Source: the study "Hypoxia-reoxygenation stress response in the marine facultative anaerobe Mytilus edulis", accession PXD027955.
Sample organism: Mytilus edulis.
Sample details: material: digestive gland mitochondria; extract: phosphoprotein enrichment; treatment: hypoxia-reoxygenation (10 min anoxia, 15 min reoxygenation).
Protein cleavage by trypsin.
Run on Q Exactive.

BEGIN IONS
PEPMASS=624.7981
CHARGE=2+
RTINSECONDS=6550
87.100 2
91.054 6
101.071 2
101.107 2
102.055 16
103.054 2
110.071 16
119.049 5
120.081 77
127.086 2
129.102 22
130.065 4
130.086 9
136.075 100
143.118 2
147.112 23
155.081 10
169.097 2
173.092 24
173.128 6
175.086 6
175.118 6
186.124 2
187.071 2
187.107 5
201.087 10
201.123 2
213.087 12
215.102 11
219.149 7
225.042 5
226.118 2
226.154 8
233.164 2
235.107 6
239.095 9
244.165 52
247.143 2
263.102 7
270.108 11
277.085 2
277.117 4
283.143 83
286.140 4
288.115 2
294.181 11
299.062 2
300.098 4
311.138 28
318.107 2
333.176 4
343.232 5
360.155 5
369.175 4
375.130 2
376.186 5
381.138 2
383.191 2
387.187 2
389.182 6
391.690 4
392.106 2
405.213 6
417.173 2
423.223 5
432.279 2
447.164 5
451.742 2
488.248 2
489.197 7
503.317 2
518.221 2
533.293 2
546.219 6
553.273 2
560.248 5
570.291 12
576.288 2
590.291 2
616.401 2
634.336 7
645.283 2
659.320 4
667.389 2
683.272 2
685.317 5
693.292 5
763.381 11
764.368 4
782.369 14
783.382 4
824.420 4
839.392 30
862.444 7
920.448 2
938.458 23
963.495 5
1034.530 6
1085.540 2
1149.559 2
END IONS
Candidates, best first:
#1 YFVGPDFEFK 99%
Elemental formula: C63H81N11O16 | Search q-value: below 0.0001 | Precursor neutral mass: 1247.582 Da | Stretches of unproven order: Y1-F2
Assigned peaks: 101.11 [immonium K], 102.06 [immonium E], 120.08 [immonium F], 127.09 [int(GP-CO)], 129.10 [y1-H2O], 130.09 [y1-NH3], 136.08 [immonium Y], 147.11 [y1], 155.08 [int(GP)], 213.09 [int(PD)], 219.15 [int(FV-CO)], 235.11 [int(DF-CO)], 247.14 [int(FV)], 263.10 [int(DF)], 270.11 [int(GPD)], 277.12 [int(FE)], 283.14 [a2], 294.18 [y2], 311.14 [b2], 360.16 [int(PDF)], 369.18 [int(VGPD)], 391.69 [y6++], 405.21 [y3-H2O], 417.17 [int(GPDF)], 423.22 [y3], 489.20 [int(PDFE)], 570.29 [y4], 685.32 [y5], 782.37 [y6], 839.39 [y7], 920.45 [y8-H2O], 938.46 [y8]
Probably co-isolated: VDATVETSLGEK, 2+, precursor 624.82. Ions: 215.10 [b2], 286.14 [b3], 333.18 [y3], 387.19 [b4], 533.29 [y5], 634.34 [y6], 763.38 [y7], 862.44 [y8], 963.50 [y9], 1034.53 [y10], 1149.56 [y11]